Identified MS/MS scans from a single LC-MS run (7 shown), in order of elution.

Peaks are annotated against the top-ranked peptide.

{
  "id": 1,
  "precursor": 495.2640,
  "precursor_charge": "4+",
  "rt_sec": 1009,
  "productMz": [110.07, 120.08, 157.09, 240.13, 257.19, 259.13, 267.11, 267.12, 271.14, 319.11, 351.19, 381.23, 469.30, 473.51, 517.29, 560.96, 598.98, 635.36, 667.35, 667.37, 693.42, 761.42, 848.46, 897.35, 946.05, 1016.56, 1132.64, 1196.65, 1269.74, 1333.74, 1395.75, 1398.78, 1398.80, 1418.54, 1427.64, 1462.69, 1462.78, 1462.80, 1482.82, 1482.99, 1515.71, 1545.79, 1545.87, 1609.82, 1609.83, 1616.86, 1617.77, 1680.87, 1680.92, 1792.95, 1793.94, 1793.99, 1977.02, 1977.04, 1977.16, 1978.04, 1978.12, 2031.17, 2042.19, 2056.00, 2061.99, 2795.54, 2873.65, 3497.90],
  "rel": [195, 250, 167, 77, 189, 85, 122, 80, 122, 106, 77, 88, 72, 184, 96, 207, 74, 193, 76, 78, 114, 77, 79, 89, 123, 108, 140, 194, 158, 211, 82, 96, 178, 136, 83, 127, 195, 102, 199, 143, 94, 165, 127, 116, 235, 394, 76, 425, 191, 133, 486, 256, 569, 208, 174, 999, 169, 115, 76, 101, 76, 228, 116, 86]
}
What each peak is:
1978.04	parent
1793.94	y(16)
1680.87	y(15)
1616.86	y(15)-CH4SO
120.08	F immonium
1609.83	y(14)
1333.74	y(12)
560.96	y(15)(3+)
1462.78	y(13)
110.07	H immonium
1196.65	y(11)
635.36	y(12)-CH4SO(2+)
473.51	y(17)(4+)
157.09	a(2)
693.42	y(7)
381.23	y(4)
351.19	b(4)-H2O
667.35	y(12)(2+)
469.30	int. RGVR
ID: SPLAFEHVM[Oxidation]TRGVRPPAP
Confidence in the match: good
PTMs: oxidation on M9; Formula: C88H140N26O24S; Calculated monoisotopic mass: 1977.0255 Da; Explained intensity: 44%; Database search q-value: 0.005; Precursor neutral mass: 1977.027 Da

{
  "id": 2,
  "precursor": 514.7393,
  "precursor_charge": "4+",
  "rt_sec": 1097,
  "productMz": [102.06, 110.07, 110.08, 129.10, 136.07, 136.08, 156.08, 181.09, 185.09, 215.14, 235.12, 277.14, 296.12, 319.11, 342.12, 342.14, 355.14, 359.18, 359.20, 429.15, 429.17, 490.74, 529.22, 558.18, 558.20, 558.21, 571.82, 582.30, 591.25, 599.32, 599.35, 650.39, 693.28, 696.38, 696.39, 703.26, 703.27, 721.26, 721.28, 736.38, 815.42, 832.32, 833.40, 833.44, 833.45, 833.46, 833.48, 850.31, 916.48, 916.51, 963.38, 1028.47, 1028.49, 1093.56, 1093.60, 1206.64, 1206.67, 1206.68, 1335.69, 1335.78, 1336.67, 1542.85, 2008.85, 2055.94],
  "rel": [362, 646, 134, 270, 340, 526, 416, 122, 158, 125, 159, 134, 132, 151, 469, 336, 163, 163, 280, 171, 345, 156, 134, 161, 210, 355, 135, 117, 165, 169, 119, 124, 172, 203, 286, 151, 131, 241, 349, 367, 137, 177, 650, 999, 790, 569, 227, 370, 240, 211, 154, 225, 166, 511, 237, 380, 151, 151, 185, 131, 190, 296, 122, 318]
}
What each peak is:
833.44	y(7)
110.07	H immonium
1093.56	y(9)
342.12	int. PED
156.08	y(1)
1206.64	y(10)
850.31	b(7)
736.38	y(6)
102.06	E immonium
721.28	b(6)
429.17	b(4)
2055.94	parent
916.48	y(8)-CH4SO
1028.47	parent(2+)
558.20	b(5)
1335.69	y(11)
832.32	b(7)-H2O
693.28	a(6)
599.32	y(5)
185.09	b(2)
490.74	y(8)(2+)
963.38	b(8)
703.26	b(6)-H2O
815.42	y(7)-H2O
296.12	b(3)-H2O
582.30	y(5)-NH3
ID: SPEDEYELLM[Oxidation]PHRISSH
Confidence in the match: firm
PTMs: oxidation on M10; Formula: C88H134N24O31S; Calculated monoisotopic mass: 2054.9368 Da; Explained intensity: 47%; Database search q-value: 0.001; Precursor neutral mass: 2054.928 Da

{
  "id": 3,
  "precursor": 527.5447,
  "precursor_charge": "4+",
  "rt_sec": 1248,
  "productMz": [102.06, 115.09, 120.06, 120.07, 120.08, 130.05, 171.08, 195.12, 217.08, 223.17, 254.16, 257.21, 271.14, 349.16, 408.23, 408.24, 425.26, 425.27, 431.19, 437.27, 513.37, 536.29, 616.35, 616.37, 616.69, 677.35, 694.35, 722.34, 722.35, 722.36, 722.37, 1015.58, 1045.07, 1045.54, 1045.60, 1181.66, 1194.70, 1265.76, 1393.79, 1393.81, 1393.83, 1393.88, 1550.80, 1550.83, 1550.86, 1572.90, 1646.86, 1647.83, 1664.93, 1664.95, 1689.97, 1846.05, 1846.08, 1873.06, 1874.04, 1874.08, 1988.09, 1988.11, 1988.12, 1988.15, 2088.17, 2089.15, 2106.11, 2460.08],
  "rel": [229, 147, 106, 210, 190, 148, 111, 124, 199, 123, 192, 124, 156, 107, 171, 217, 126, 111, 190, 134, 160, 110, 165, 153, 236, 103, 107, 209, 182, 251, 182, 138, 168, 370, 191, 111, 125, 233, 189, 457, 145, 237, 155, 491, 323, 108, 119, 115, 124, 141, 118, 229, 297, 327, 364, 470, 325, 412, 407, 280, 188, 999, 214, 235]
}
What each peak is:
1550.83	b(14)
1874.04	b(17)
1988.09	b(18)
1846.05	a(17)
102.06	y(1)-H2O
408.24	b(4)
217.08	y(2)-NH3
254.16	b(2)
120.08	F immonium
722.35	b(7)
1646.86	b(15)-NH3
536.29	b(5)
ID: RPPGQGEFRALNARLPLNT
Confidence in the match: good
PTMs: none; Formula: C92H151N31O26; Calculated monoisotopic mass: 2106.1447 Da; Explained intensity: 21%; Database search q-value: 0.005; Precursor neutral mass: 2106.150 Da

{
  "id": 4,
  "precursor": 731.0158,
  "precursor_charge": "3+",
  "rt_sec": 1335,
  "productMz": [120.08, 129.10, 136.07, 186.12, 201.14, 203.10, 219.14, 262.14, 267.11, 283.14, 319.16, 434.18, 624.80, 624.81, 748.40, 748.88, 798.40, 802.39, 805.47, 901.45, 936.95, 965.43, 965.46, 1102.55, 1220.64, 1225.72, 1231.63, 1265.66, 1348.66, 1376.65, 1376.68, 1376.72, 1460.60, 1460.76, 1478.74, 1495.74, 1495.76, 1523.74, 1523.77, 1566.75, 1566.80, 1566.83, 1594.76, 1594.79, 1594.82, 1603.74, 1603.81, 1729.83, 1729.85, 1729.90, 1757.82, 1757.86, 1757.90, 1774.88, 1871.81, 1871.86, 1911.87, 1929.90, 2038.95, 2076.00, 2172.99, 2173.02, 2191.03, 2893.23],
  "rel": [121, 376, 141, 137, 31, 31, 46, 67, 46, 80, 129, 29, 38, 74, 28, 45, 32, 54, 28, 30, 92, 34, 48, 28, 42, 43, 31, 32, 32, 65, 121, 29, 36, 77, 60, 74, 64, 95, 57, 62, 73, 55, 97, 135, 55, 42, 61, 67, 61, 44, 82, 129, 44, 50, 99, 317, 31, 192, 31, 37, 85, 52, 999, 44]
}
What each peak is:
2191.03	parent
1929.90	b(17)
136.07	Y immonium
1594.79	b(14)
319.16	y(3)
120.08	F immonium
1376.68	b(12)
1523.74	b(13)
936.95	b(16)(2+)
1757.82	b(15)
624.81	b(11)(2+)
1566.80	a(14)
262.14	y(2)
1495.76	a(13)
1729.85	a(15)
965.46	b(17)(2+)
1911.87	b(17)-H2O
434.18	y(4)
1102.55	b(10)-NH3
ID: GPDGRFLRGYEQFAYDGKD
Confidence in the match: good
PTMs: none; Formula: C98H139N27O31; Calculated monoisotopic mass: 2190.0130 Da; Explained intensity: 46%; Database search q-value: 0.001; Precursor neutral mass: 2190.026 Da

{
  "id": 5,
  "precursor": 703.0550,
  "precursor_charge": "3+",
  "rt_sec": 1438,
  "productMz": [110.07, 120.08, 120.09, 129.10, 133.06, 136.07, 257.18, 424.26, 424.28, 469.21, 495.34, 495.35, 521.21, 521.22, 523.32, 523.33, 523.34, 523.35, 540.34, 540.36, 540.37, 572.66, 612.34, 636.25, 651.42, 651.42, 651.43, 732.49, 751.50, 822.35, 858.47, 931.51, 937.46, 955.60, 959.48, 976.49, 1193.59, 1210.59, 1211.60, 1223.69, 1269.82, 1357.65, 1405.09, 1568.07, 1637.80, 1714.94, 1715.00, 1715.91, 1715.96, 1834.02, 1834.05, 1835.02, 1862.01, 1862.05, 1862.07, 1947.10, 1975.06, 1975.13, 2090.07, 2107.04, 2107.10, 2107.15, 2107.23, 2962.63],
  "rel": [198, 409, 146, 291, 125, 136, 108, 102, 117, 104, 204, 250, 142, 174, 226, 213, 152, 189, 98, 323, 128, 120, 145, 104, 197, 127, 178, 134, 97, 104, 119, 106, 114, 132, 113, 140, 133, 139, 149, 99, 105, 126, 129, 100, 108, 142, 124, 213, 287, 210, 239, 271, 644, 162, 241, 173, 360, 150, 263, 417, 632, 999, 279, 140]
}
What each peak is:
2107.15	parent
1862.01	b(16)
120.08	F immonium
1715.96	b(15) iso1
1835.02	a(16) iso1
523.33	b(5)
1715.91	b(15) iso1
1834.02	a(16)
495.34	a(5)
651.43	b(6)
1947.10	a(17)
1975.13	b(17)
1211.60	y(10) iso1
1714.94	b(15)
976.49	y(8)
1210.59	y(10)
732.49	b(7)-H2O
1357.65	y(11)
133.06	y(1)
959.48	y(8)-NH3
931.51	b(16)(2+)
424.26	b(4)
ID: RPVAVKVFSFANRQNFIN
Confidence in the match: firm
PTMs: none; Formula: C97H151N29O24; Calculated monoisotopic mass: 2106.1487 Da; Explained intensity: 41%; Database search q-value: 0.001; Precursor neutral mass: 2106.143 Da

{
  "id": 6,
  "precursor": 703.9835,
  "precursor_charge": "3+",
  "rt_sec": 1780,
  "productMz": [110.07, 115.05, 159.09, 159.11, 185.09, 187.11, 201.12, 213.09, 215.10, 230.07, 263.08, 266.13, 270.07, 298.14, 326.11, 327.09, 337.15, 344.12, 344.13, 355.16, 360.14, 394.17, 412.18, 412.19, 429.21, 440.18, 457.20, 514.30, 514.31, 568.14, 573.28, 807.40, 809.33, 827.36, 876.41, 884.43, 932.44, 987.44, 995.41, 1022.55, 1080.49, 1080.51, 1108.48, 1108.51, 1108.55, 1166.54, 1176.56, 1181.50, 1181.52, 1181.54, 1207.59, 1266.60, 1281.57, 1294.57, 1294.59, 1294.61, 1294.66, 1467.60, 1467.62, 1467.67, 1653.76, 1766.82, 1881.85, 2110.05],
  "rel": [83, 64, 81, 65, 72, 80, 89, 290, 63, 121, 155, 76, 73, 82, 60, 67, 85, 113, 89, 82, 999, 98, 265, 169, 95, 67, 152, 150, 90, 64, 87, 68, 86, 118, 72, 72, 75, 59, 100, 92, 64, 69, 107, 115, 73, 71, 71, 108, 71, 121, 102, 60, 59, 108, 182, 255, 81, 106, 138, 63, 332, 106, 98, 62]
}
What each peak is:
360.14	y(3)
1653.76	y(14)
263.08	y(2)
457.20	b(5)
1467.62	y(12)
827.36	y(14)(2+)
344.12	b(4)
1766.82	y(15)
1881.85	y(16)
429.21	a(5)
110.07	H immonium
932.44	y(8)
1166.54	y(10)
440.18	b(5)-NH3
327.09	b(4)-NH3
115.05	b(2)
326.11	b(4)-H2O
1281.57	y(11)
ID: GGNDLSVWDYAHQHGIPDE
Confidence in the match: firm
PTMs: none; Formula: C92H128N26O32; Calculated monoisotopic mass: 2108.9188 Da; Explained intensity: 38%; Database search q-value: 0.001; Precursor neutral mass: 2108.929 Da

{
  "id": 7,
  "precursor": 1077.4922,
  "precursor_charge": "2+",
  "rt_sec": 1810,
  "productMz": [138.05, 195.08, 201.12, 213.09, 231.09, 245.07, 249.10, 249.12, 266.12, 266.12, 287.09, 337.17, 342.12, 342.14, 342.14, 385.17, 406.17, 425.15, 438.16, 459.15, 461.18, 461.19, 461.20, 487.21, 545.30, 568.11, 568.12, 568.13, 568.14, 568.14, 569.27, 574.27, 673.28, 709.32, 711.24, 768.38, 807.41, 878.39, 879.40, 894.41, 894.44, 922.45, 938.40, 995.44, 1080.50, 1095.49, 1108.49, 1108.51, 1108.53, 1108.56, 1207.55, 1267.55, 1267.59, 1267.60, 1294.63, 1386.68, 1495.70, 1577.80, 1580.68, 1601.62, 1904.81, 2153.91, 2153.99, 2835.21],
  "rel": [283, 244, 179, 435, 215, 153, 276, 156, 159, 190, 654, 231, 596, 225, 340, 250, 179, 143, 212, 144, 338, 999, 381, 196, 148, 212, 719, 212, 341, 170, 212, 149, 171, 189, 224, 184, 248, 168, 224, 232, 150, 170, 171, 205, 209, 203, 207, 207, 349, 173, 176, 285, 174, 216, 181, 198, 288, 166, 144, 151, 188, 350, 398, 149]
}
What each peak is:
461.19	y(4)
287.09	b(3)
342.12	int. PDE
337.17	int. AHQ
879.40	y(8)-NH3
231.09	y(2)-H2O
569.27	b(6)-NH3
487.21	b(5)
768.38	y(7)
1267.59	y(11)
878.39	y(8)-H2O
249.12	y(2)
574.27	y(5)
1580.68	b(14)
ID: GNDLSVWDYAHQHGIPDET
Confidence in the match: good
PTMs: none; Formula: C94H132N26O33; Calculated monoisotopic mass: 2152.9450 Da; Explained intensity: 27%; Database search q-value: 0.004; Precursor neutral mass: 2152.970 Da

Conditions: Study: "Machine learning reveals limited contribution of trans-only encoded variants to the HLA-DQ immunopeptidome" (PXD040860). The sample under study is from Homo sapiens. The sample: run type: fraction series; strain: IHW09100; material: HLA-homozygous B lymphoblastoid cells; medium: RPMI with 15% fetal bovine serum and sodium pyruvate; extract: HLA-DQ-bound peptides (SPVL3 antibody affinity eluate); fraction: RP-HPLC fraction 22. Peptides analyzed as is, no protease digest. MS used: TripleTOF 5600.